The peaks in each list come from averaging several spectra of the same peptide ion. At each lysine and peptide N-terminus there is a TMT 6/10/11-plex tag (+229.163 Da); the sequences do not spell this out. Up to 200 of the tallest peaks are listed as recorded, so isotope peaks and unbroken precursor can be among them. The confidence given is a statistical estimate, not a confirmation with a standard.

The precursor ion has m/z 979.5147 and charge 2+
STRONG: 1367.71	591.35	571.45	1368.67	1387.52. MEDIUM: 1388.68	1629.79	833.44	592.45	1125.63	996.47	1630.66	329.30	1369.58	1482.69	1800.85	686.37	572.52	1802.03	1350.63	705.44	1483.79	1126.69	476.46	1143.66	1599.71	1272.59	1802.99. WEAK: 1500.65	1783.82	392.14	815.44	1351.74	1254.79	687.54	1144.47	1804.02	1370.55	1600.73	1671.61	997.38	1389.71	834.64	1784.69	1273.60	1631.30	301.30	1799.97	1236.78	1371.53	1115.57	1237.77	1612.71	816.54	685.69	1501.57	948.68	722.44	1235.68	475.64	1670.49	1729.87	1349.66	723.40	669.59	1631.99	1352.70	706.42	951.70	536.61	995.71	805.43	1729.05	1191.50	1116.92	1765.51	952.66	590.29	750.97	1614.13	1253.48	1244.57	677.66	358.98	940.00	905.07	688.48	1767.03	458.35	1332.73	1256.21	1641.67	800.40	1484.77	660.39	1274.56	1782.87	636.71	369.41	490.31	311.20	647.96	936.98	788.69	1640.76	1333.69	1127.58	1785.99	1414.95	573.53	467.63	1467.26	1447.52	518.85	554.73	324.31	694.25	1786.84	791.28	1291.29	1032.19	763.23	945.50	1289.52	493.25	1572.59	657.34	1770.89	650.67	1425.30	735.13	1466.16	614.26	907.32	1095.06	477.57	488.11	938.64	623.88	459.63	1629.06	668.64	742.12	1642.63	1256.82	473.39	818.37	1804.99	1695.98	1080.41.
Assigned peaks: [(571.45, "y(5)"), (686.37, "y(6) +D"), (1125.63, "y(9) +YFE"), (1367.71, "y(11) +NQ"), (1629.79, "y(13) +FD"), (329.30, "b(1) +V"), (476.46, "b(2) +F"), (591.35, "b(3) +D"), (705.44, "b(4) +N"), (833.44, "b(5) +Q"), (996.47, "b(6) +Y"), (1143.66, "b(7) +F"), (1272.59, "b(8) +E"), (1387.52, "b(9) +D"), (1500.65, "b(10) +L"), (1599.71, "b(11) +V"), (1783.82, "b(13) +AL"), (1235.68, "y(10)-H2O"), (1349.66, "y(11)-H2O"), (1350.63, "y(11)-NH3"), (1612.71, "y(13)-NH3"), (1767.03, "b(13)-NH3"), (301.30, "a(1)"), (805.43, "a(5)"), (1115.57, "a(7)"), (815.44, "y(7) or b(5)-H2O"), (1482.69, "y(12) or b(10)-H2O"), (477.57, "b(2) isotope"), (572.52, "y(5) isotope"), (592.45, "b(3) isotope"), (687.54, "y(6) isotope"), (706.42, "b(4) isotope"), (997.38, "b(6) isotope"), (1126.69, "y(9) isotope"), (1144.47, "b(7) isotope"), (1273.60, "b(8) isotope"), (1351.74, "y(11)-NH3 isotope"), (1368.67, "y(11) isotope"), (1388.68, "b(9) isotope"), (1501.57, "b(10) isotope"), (1600.73, "b(11) isotope"), (1630.66, "y(13) isotope"), (1784.69, "b(13) isotope")]
Putative peptide: VFDNQYFEDLVALR
Conf.: very high, 99%
Next best: none
Mods: only the fixed ones
Monoisotopic mass: 1957.0148 Da
Share of listed intensity explained: 71%

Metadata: The sample is from Zea mays. Fragmentation technique: CID. Fragment tolerance: 0.5 m/z.